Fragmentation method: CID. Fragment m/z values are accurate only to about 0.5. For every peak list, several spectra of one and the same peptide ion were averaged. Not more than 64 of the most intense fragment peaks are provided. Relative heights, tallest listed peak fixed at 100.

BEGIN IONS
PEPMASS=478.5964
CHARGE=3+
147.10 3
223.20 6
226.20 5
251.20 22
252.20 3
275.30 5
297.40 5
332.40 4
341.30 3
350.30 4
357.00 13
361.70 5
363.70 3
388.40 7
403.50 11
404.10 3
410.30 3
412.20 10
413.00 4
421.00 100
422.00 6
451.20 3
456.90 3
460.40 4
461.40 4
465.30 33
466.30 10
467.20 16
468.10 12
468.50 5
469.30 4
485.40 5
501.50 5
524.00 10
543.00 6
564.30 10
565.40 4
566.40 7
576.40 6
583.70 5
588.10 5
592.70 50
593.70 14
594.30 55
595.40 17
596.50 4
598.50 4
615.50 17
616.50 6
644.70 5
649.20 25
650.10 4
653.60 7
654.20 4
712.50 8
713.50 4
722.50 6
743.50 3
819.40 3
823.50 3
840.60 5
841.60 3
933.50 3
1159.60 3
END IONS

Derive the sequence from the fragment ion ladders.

With a charge of 3+, the precursor at m/z 478.5964 amounts to 1432.767 Da as a neutral molecule.

From the C-terminus, the y series, with water plus one proton (19.018) as its origin:
y1 147.10: +128.08 = K/Q
y2 275.30: +128.20 = K/Q
y3 388.40: +113.10 = L/I
y4 501.50: +113.10 = L/I
y5 615.50: +114.00 = N
y6 743.50: +128.00 = K/Q
y7 840.60: +97.10 = P
Last y ion to MH+: 593.17 = a gap of unknown composition

For the b series, read from the N-terminus and start from a proton (1.007):
b2 251.20: +250.19 = maybe C + F, or C + M(+15.99), or H + L/I, or S + Y; order not shown
b3 350.30: +99.10 = V
b4 465.30: +115.00 = D
b5 594.30: +129.00 = E
b7 819.40: +225.10 = maybe K/Q + P; order not shown
b8 933.50: +114.10 = N
b10 1159.60: +226.10 = maybe E + P, or L/I + L/I; order not shown
MH+ - H2O - last b ion: 256.16 = perhaps K/Q + K/Q

The steps fix (250.19 Da)VDEP(K/Q)NLL(K/Q)(K/Q), where a mass stands for residues that they leave open. I and L are not distinguished.

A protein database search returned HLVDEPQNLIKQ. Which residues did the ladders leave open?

The gap of 250.19 is HL, calculated 250.143.
The whole peptide comes to 1432.767 Da, against 1432.767 measured.

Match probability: 99%
Peak annotations: y7(2+) = 421.00, b5 = 594.30, y10(2+) = 592.70, b4 = 465.30, y11(2+) = 649.20, b2 = 251.20, y5 = 615.50, b5 M+1 = 595.40, b8(2+) = 467.20, b9(2+) = 524.00, b4 M+1 = 466.30, y3 = 388.40, y5 M+1 = 616.50, a2 = 223.20, y9(2+) = 543.00, b5-H2O = 576.40, y2 = 275.30, y7 = 840.60, y4 = 501.50, y8(2+) = 485.40, b3 = 350.30, b10 = 1159.60, b8 = 933.50, y7 M+1 = 841.60, y1 = 147.10, y7-NH3 = 823.50, b7(2+) = 410.30, y6 = 743.50, b7 = 819.40